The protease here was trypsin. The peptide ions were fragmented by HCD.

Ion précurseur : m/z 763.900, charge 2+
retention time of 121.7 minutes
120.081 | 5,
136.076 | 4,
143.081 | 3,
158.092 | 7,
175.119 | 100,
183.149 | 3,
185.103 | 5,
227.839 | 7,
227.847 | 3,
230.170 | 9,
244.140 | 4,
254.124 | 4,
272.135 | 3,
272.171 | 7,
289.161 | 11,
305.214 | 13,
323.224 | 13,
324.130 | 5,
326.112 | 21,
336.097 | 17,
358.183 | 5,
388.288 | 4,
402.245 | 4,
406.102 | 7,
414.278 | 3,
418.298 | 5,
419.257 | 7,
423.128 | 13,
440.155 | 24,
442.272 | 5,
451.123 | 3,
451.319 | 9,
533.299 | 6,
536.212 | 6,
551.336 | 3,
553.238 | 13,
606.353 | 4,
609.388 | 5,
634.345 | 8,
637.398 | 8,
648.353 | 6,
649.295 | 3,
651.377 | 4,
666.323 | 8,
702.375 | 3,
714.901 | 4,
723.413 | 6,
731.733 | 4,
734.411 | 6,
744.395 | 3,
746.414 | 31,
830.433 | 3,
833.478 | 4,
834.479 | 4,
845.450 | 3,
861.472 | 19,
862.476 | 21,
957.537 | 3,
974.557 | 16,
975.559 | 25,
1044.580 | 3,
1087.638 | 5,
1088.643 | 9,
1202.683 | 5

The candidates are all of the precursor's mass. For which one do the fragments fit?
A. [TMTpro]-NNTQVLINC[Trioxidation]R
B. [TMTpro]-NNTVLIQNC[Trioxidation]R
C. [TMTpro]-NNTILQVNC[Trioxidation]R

Choose A, [TMTpro]-NNTQVLINC[Trioxidation]R. The b and y ions that match come to 11 for A, 7 for B and 7 for C.

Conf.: very likely, 90%
Peak annotations:
- y1-NH3, 158.092
- y1, 175.119
- cleaved tag, 305.214
- y2, 326.112
- b1, 419.257
- y3-NH3, 423.128
- y3, 440.155
- b2, 533.299
- y4-NH3, 536.212
- y4, 553.238
- a3, 606.353
- b3, 634.345
- y5-NH3, 649.295
- y5, 666.323
- b4-H2O, 744.395
- a5, 833.478
- a5 M+1, 834.479
- b5, 861.472
- b6-NH3, 957.537
- b6, 974.557
- b7, 1087.638